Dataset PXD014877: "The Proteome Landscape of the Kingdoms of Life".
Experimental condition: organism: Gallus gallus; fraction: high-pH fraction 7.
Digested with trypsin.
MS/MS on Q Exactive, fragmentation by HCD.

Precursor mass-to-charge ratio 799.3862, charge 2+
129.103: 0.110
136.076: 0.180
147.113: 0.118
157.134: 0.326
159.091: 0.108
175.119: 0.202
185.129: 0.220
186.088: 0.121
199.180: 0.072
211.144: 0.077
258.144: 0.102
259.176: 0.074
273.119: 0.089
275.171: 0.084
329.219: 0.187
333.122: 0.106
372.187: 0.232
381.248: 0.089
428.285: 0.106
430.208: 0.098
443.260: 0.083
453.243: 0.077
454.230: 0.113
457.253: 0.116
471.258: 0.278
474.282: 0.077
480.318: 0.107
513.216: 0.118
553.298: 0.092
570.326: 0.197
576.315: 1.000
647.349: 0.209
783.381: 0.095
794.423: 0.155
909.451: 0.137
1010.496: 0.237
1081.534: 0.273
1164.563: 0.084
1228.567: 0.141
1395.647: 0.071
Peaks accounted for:
m/z 576.32: y5
m/z 157.13: a2
m/z 1081.53: y10
m/z 1010.50: y9
m/z 185.13: b2
m/z 647.35: y6
m/z 794.42: y7
m/z 1228.57: y11
m/z 909.45: y8
m/z 186.09: internal GQ
m/z 147.11: y1
m/z 129.10: y1-H2O
m/z 333.12: internal GQM(ox)
m/z 258.14: y2-NH3
m/z 430.21: internal PGFQ
m/z 275.17: y2
m/z 1164.56: y11-CH4SO
m/z 453.24: b5-CH4SO
m/z 1395.65: y13-H2O
Leading candidate: AIGQM(ox)ATDFAPGFQK
ID confidence: 0.99
Modifications: oxidation on M5; Molecular formula: C71H108N18O22S; Monoisotopic mass: 1596.7606 Da; Share of listed intensity explained: 58%; Bond coverage: 10 of 14; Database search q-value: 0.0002; Species: Gallus gallus; Observed mass: 1596.758 Da; Stretches of unproven order: A1-I2, G3-Q4, P11-F13